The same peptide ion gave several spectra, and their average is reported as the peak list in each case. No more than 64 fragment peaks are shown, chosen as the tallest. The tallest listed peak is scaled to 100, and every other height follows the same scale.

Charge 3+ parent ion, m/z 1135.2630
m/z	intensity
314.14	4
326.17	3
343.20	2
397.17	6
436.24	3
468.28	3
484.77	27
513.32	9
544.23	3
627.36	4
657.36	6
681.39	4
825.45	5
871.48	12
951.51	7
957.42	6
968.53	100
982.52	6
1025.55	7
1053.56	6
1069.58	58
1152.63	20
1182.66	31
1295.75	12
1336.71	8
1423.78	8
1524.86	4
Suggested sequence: VLDGSGKPLDGLPSPDTTETGALITPPFNPLQR
Confidence in the match: good, 90%
Mods: none; Molecular formula: C151H243N39O50; Calculated monoisotopic mass: 3402.7671 Da; Protein match: Flagellum-specific ATP synthase (fliI, P52612); Position in protein: 120-152; Protein's organism: Escherichia coli; Residues the ladder does not order: V1-K7, P8-D10, G11-L12, P13-S14, P15-E19, T20-A22, P27-F28, P30-R33
Marked peaks:
y8 968.53
y9 1069.58
y10 1182.66
y8^2 484.77
b12 1152.63
y11 1295.75
y7 871.48
y4 513.32
b14 1336.71
y8-NH3 951.51
b7 657.36
b10 982.52
internal PSPD 397.17
internal PDT 314.14
y14 1524.86
y5 627.36
y7^2 436.24
internal PDTTE 544.23
internal PLD 326.17
internal TGAL 343.20

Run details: The analysed material came from Escherichia coli. Precursors were fragmented using HCD.